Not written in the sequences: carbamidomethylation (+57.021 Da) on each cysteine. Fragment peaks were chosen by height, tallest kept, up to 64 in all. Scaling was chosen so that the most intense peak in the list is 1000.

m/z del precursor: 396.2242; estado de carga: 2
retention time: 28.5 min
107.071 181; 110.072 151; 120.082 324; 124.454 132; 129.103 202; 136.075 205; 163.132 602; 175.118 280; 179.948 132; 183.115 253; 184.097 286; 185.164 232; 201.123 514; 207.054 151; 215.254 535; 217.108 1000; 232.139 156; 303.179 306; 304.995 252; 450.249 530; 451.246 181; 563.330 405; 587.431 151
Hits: {"EVLFAGR": "95%"}
Molecular formula: C36H58N10O10; Precursor error: +0.1 ppm; Intensity explained: 35%; Bonds covered: 5 of 6; From protein: Uncharacterized protein Rv2004c (Rv2004c, P9WLN3); Residues: 188-194; Measured neutral mass: 790.434 Da; Stretches of unproven order: E1-V2
Marked peaks:
107.071 181 = ?; 110.072 151 = ?; 120.082 324 = F immonium; 124.454 132 = ?; 129.103 202 = ?; 136.075 205 = ?; 163.132 602 = ?; 175.118 280 = y1; 179.948 132 = ?; 183.115 253 = ?; 184.097 286 = ?; 185.164 232 = ?; 201.123 514 = a2; 207.054 151 = ?; 215.254 535 = ?; 217.108 1000 = ?; 232.139 156 = y2; 303.179 306 = y3; 304.995 252 = ?; 450.249 530 = y4; 451.246 181 = ?; 563.330 405 = y5; 587.431 151 = ?

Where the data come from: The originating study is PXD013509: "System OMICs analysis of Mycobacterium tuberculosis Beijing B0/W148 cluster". The sample was obtained from Mycobacterium tuberculosis. Cells grown statically in Middlebrook 7H9 with OADC, bead-beating lysis, SDS/DTT, 1D SDS-PAGE, in-gel trypsin digestion (fractionated or total load), C18 cleanup; nano-LC C18 with Q Exactive HF, data-dependent top-25 HCD. Sample details: material: cells; medium: Middlebrook 7H9 with OADC; extract: whole-cell lysate, in-gel trypsin digest. Enzyme used for proteolysis: trypsin.